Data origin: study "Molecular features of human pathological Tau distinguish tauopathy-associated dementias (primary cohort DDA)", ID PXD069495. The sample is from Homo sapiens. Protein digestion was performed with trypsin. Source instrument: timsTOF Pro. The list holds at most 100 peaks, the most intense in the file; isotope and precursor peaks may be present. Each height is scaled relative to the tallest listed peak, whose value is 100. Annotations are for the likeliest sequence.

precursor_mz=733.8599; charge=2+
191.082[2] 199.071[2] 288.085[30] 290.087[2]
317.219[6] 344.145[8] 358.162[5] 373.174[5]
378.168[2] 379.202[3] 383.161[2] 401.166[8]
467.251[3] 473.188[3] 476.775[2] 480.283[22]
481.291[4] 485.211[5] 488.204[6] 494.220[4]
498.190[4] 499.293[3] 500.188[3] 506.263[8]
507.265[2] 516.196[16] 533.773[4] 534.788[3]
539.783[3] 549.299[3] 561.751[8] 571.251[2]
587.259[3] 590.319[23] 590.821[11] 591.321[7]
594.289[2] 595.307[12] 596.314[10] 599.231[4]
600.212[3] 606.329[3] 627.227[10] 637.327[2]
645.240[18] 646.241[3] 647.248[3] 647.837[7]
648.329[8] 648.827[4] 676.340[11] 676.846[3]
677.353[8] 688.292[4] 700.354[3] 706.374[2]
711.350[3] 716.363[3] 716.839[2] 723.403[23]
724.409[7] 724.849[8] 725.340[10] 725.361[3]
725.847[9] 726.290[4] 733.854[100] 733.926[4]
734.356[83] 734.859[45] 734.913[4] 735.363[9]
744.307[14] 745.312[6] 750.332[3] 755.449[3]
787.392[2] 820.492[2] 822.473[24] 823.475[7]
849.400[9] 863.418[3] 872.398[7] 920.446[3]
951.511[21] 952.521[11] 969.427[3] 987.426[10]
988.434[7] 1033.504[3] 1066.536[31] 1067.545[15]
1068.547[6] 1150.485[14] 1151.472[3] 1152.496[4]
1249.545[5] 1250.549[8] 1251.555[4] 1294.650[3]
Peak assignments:
317.219  y3
480.283  y4
595.307  y5
723.403  y6
822.473  y7
951.511  y8
1066.536  y9
533.773  y9 2+
590.319  y10 2+
1294.650  y11
647.837  y11 2+
676.340  y12 2+
288.085  b3
401.166  b4
516.196  b5
645.240  b6
744.307  b7
872.398  b8
987.426  b9
494.220  b9 2+
1150.485  b10
1249.545  b11
706.374  y6-NH3
467.251  y8-H2O 2+
383.161  b4-H2O
498.190  b5-H2O
627.227  b6-H2O
726.290  b7-H2O
969.427  b9-H2O
485.211  b9-H2O 2+
373.174  a4
724.849  prec-H2O 2+
725.340  prec-NH3 2+
733.854  prec 2+
344.145  internal DLD
358.162  internal LDE
378.168  internal DYV
473.188  internal DLDE
506.263  internal VKDY
481.291  y4 isotope
507.265  internal VKDY isotope
590.821  y10 2+ isotope
591.321  y10 2+ 2nd isotope
646.241  b6 isotope
676.846  y12 2+ isotope
724.409  y6 isotope
725.847  prec-NH3 2+ isotope
734.356  prec 2+ isotope
734.859  prec 2+ 2nd isotope
735.363  prec 2+ 3rd isotope
745.312  b7 isotope
823.475  y7 isotope
952.521  y8 isotope
988.434  b9 isotope
1067.545  y9 isotope
1068.547  y9 2nd isotope
Interpretation: N[+0.9840]GDLDEVKDYVAK
P(correct): 99%
Theoretical neutral mass: 1465.6937 Da | Cleavages seen: 11 of 12 | Protein match: Myotrophin (MTPN, P58546) | Location: 12-24